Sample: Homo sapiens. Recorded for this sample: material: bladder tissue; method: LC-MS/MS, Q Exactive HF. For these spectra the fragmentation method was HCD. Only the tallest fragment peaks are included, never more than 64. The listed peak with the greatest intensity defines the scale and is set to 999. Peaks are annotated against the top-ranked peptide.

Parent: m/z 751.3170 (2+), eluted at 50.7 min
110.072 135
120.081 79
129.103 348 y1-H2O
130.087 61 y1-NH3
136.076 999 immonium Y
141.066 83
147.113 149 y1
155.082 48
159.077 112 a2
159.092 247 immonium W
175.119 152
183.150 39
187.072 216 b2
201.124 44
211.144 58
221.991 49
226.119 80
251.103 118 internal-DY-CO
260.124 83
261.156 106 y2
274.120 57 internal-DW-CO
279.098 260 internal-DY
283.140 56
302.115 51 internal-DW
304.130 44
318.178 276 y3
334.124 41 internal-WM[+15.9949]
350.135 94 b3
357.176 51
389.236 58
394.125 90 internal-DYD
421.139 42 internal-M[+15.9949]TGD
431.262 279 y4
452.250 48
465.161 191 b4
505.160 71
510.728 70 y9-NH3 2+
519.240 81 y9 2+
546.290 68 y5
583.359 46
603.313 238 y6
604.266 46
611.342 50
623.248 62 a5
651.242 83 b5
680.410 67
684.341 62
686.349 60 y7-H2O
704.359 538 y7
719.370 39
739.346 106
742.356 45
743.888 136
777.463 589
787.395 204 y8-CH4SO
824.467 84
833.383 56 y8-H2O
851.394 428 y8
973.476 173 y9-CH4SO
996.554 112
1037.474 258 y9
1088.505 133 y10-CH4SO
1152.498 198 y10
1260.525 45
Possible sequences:
- ADYDWM[+15.9949]TGDLGNK | almost certain, 99%
Modified residues: oxidation on M6; Chemical formula: C64H92N16O24S; Theoretical neutral mass: 1500.6191 Da; From protein: Exocyst complex component 6B (EXOC6B, Q9Y2D4); Organism: Homo sapiens; Observed mass: 1500.619 Da